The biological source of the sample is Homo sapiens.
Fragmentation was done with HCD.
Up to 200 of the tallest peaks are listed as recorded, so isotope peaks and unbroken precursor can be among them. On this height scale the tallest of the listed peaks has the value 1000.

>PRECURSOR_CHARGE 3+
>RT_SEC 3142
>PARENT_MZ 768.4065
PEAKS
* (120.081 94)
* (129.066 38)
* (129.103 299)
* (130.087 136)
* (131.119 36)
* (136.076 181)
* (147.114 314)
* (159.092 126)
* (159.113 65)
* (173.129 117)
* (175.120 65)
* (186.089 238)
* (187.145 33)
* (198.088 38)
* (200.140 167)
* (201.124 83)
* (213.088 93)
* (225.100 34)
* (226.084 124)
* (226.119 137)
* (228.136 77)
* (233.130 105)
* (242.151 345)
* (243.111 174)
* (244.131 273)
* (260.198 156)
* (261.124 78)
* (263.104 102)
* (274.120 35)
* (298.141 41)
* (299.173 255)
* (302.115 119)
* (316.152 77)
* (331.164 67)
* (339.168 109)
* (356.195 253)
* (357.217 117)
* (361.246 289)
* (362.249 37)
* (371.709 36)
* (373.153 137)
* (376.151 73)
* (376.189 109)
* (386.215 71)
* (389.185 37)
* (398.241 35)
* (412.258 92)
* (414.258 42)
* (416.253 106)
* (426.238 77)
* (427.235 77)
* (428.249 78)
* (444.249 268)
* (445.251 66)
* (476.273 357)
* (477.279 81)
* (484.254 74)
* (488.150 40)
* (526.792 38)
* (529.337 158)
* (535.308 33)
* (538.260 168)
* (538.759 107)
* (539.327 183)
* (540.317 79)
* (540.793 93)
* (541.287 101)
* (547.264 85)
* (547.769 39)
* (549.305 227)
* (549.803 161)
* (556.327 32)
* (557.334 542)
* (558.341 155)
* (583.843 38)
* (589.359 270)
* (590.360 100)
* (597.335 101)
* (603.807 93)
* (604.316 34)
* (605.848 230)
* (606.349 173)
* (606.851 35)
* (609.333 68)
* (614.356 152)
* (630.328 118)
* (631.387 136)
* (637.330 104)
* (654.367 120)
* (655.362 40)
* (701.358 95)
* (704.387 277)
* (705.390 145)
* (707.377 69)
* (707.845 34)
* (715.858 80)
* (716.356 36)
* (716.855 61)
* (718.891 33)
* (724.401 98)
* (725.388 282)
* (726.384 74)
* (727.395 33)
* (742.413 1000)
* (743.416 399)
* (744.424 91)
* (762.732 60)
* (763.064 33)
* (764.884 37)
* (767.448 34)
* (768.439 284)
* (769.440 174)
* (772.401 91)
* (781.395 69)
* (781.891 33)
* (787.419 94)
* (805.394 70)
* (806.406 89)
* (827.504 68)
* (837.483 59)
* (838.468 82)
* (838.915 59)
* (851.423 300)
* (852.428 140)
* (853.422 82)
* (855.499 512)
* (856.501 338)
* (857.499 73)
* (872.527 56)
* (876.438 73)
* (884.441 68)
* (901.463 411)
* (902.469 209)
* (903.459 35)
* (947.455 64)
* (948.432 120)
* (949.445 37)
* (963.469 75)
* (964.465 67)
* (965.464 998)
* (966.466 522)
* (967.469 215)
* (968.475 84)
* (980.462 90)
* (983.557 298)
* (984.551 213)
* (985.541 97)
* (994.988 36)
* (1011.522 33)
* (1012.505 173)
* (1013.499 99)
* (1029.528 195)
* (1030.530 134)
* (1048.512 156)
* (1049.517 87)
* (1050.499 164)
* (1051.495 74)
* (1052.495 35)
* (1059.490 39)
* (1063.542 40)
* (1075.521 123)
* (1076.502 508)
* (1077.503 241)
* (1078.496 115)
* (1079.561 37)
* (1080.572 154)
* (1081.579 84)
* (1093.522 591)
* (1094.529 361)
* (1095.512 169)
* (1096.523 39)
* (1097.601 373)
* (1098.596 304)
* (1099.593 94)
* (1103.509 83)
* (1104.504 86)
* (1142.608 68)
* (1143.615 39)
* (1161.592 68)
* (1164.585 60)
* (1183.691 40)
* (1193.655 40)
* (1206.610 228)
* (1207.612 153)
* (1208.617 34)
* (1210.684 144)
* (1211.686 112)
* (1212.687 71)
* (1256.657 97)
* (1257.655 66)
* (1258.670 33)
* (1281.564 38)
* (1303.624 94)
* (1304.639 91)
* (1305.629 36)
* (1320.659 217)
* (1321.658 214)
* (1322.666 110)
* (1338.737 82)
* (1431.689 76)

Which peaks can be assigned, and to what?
[(129.10, "y1-18"), (130.09, "y1-17"), (147.11, "y1"), (173.13, "internal SI-28"), (186.09, "internal GQ"), (200.14, "internal NL-28"), (201.12, "internal SI"), (226.12, "b2-18"), (228.14, "internal NL"), (242.15, "internal QI"), (243.11, "internal QN"), (244.13, "b2"), (260.20, "y2"), (298.14, "internal DSI-18"), (299.17, "internal LGQ"), (316.15, "internal DSI"), (331.16, "b3"), (356.20, "internal IQN"), (361.25, "y3"), (362.25, "y3 isotope"), (371.71, "b7^2"), (412.26, "internal ILGQ"), (416.25, "a4"), (426.24, "b4-18"), (427.24, "internal GQIQ"), (428.25, "b8^2"), (444.25, "b4"), (445.25, "b4 isotope"), (476.27, "y4"), (477.28, "y4 isotope"), (484.25, "internal QIQN"), (529.34, "a5"), (538.26, "y9-18^2"), (538.76, "y9-18^2 isotope"), (539.33, "b5-18"), (540.79, "b10-17^2"), (547.26, "y9^2"), (547.77, "y9^2 isotope"), (549.31, "b10^2"), (549.80, "b10^2 isotope"), (557.33, "b5"), (558.34, "b5 isotope"), (589.36, "y5"), (590.36, "y5 isotope"), (597.34, "b6-17"), (603.81, "y10^2"), (605.85, "b11^2"), (606.35, "b11^2 isotope"), (606.85, "b11^2 2nd isotope"), (614.36, "b6"), (704.39, "y6"), (705.39, "y6 isotope"), (715.86, "y12-18^2"), (716.36, "y12-18^2 isotope"), (716.86, "y12-18^2 2nd isotope"), (724.40, "b7-18"), (725.39, "b7-17"), (742.41, "b7"), (743.42, "b7 isotope"), (744.42, "b7 2nd isotope"), (762.73, "precursor-17^3"), (763.06, "precursor-17^3 isotope"), (772.40, "y13-18^2"), (781.40, "y13^2"), (781.89, "y13^2 isotope"), (787.42, "y7-64"), (827.50, "a8"), (837.48, "b8-18"), (838.47, "b8-17"), (851.42, "y7"), (852.43, "y7 isotope"), (855.50, "b8"), (856.50, "b8 isotope"), (857.50, "b8 2nd isotope"), (901.46, "y8-64"), (902.47, "y8-64 isotope"), (947.46, "y8-18"), (948.43, "y8-17"), (963.47, "b17-17^2"), (965.46, "y8"), (966.47, "y8 isotope"), (967.47, "y8 2nd isotope"), (968.48, "y8 3rd isotope"), (983.56, "b9"), (1029.53, "y9-64"), (1030.53, "y9-64 isotope"), (1075.52, "y9-18"), (1076.50, "y9-17"), (1077.50, "y9-17 isotope"), (1080.57, "b10-17"), (1081.58, "b10-17 isotope"), (1093.52, "y9"), (1094.53, "y9 isotope"), (1097.60, "b10"), (1098.60, "b10 isotope"), (1099.59, "b10 2nd isotope"), (1142.61, "y10-64"), (1143.62, "y10-64 isotope"), (1193.66, "b11-17"), (1206.61, "y10"), (1207.61, "y10 isotope"), (1208.62, "y10 2nd isotope"), (1210.68, "b11"), (1211.69, "b11 isotope"), (1212.69, "b11 2nd isotope"), (1256.66, "y11-64"), (1257.66, "y11-64 isotope"), (1303.62, "y11-17"), (1304.64, "y11-17 isotope"), (1320.66, "y11"), (1321.66, "y11 isotope"), (1322.67, "y11 2nd isotope"), (1338.74, "b12"), (1431.69, "y12-17")]

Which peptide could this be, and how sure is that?
KDSILGQIQNLQNM[+15.9949]DLDTIK (confident)

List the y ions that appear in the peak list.
y1, y2, y3, y4, y5, y6, y7, y8, y9, y10, y11 and y13.

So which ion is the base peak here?
At m/z 742.413 the ion is b7, which denotes the first 7 residues (KDSILGQ), charge 1+.

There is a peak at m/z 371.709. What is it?
The ion b7^2 accounts for m/z 371.709: the first 7 residues (KDSILGQ), charge 2+.

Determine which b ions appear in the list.
b2, b3, b4, b5, b6, b7, b8, b9, b10, b11 and b12.